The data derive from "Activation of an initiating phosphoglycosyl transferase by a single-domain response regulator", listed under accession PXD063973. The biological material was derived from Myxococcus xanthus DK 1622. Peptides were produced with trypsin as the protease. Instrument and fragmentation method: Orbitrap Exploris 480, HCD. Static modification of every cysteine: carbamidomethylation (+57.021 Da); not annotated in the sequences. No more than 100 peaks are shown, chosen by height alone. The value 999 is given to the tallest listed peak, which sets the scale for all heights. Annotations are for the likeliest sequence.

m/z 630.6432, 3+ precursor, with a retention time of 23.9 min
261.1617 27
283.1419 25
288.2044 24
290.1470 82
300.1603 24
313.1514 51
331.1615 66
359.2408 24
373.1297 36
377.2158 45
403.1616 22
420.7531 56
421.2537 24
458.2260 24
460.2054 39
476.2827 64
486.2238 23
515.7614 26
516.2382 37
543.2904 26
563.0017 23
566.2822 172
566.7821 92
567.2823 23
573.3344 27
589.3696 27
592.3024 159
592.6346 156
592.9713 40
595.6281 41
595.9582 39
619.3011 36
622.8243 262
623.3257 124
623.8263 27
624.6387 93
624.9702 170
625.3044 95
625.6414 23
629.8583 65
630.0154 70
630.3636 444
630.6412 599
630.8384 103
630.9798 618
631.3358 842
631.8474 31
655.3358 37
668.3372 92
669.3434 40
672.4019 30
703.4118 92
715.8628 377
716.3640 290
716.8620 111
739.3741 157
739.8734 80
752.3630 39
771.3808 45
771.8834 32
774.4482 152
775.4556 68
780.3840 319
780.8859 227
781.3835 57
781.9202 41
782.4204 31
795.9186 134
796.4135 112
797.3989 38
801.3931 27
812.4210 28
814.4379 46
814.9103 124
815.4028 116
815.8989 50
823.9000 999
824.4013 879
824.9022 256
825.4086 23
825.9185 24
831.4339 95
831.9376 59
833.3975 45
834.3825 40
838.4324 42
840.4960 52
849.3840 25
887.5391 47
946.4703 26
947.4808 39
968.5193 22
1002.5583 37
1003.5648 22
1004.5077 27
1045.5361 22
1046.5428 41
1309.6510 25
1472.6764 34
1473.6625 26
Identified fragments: y2 = 290.15, b3-H2O = 313.15, b3 = 331.16, internal SEW = 403.16, b4 = 460.21, y8 2+ = 515.76, y4 = 516.24, y9 2+ = 566.28, y9 2+ isotope = 566.78, y9 2+ 2nd isotope = 567.28, y14 3+ = 592.30, y14 3+ isotope = 592.63, y14 3+ 2nd isotope = 592.97, y10 2+ = 622.82, y10 2+ isotope = 623.33, y10 2+ 2nd isotope = 623.83, precursor-H2O 3+ = 624.64, precursor-NH3 3+ = 624.97, precursor-NH3 3+ isotope = 625.30, precursor-NH3 3+ 2nd isotope = 625.64, precursor 3+ = 630.64, precursor 3+ isotope = 630.98, y11 2+ = 715.86, y11 2+ isotope = 716.36, y11 2+ 2nd isotope = 716.86, y6-NH3 = 752.36, y12-H2O 2+ = 771.38, y12-H2O 2+ isotope = 771.88, y12 2+ = 780.38, y12 2+ isotope = 780.89, y12 2+ 2nd isotope = 781.38, y13 2+ = 823.90, y13 2+ isotope = 824.40, y13 2+ 2nd isotope = 824.90, y13 2+ 3rd isotope = 825.41
Rank 1: DKSEWLTNFPRPEDR - firm, 99%
Mods: none | Monoisotopic mass: 1888.9068 Da | Mass error: +0.5 ppm | Share of listed intensity explained: 60% | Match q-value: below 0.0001 | Protein match: DUF262 domain-containing protein (MXAN_0599, Q1DEQ6) | Neutral mass: 1888.908 Da | Order taken from the database: N8-R11, P12-E13, D14-R15
Probably co-isolated: ADADLANIVTTR, 2+, precursor 630.33. Ions: y3 = 377.22, y4 = 476.28, b5 = 486.22, y5 = 589.37, y6 = 703.41, y7 = 774.45, y8 = 887.54, y9 = 1002.56